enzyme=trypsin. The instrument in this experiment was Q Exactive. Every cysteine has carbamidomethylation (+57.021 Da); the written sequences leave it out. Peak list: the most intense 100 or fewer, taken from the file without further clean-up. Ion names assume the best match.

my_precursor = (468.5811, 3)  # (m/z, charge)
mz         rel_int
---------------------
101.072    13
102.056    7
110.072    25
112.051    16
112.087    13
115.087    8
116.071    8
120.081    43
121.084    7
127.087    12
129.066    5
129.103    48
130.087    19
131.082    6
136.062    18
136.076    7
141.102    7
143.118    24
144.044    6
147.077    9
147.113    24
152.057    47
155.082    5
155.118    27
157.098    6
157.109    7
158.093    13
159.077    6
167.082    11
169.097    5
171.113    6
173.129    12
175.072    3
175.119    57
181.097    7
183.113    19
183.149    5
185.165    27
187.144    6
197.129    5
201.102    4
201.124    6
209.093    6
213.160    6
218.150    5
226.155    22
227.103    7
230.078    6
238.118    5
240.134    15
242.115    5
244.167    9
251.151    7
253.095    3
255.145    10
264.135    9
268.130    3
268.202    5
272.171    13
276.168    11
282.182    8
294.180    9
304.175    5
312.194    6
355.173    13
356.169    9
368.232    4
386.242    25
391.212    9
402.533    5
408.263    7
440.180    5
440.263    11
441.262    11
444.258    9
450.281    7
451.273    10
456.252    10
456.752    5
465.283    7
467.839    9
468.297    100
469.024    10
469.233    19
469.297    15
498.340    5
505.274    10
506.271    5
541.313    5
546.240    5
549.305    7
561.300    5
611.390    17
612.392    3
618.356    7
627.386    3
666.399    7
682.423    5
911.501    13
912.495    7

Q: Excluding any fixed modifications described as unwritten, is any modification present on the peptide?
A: Yes: phosphorylation on S3.

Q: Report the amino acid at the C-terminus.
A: Lysine (K)

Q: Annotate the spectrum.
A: y(1) +K = 147.113, y(2) +A = 218.150, y(4) +PA = 386.242, y(6) +PK = 611.390, y(7) +A = 682.423, y(10) +GGD = 911.501, y(10)²⁺ = 456.252, b(2) +VL = 213.160, y(1)-H2O = 129.103, y(1)-NH3 = 130.087, y(2)-NH3 = 201.124, y(4)-H2O = 368.232, b(3)-H3PO4 = 282.182, a(2) = 185.165, y(10)²⁺+i = 456.752, y(6)+i = 612.392

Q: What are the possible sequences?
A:
  VLS[+79.9663]IGGDAPKPAAK	99%